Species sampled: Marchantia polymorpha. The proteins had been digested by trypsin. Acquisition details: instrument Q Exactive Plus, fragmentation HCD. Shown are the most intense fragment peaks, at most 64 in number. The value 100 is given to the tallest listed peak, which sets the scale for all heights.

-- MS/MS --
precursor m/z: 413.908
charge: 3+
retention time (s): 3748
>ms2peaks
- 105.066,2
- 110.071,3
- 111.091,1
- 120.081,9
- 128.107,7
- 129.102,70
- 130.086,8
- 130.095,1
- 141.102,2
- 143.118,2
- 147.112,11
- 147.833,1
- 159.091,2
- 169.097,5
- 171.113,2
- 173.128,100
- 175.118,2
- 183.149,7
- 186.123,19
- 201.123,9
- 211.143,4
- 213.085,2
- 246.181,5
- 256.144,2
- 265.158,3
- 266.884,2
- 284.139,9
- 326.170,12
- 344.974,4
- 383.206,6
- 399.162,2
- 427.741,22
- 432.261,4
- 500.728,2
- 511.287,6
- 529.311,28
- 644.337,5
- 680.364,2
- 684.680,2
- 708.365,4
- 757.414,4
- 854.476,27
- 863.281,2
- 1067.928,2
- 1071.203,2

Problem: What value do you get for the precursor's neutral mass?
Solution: Evaluating 3 × (m/z − 1.00728) gives 1238.702 Da.

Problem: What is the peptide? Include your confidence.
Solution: SIGKPLDPWVK
Chance of being right: 0.99
Close rivals: none close

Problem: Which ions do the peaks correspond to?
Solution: 129.10 (y1-18), 130.09 (y1-17), 143.12 (int IG-28), 147.11 (y1), 159.09 (Imm-W), 171.11 (int IG), 173.13 (a2), 183.15 (int PL-28), 186.12 (int GK), 201.12 (b2), 211.14 (int PL), 213.09 (int DP), 246.18 (y2), 256.14 (int PW-28), 265.16 (y4(2+)), 284.14 (int PW), 326.17 (int PLD), 383.21 (int PWV), 399.16 (int DPW), 427.74 (y7(2+)), 432.26 (y3), 529.31 (y4), 644.34 (y5), 708.37 (int PLDPWV), 757.41 (y6), 854.48 (y7)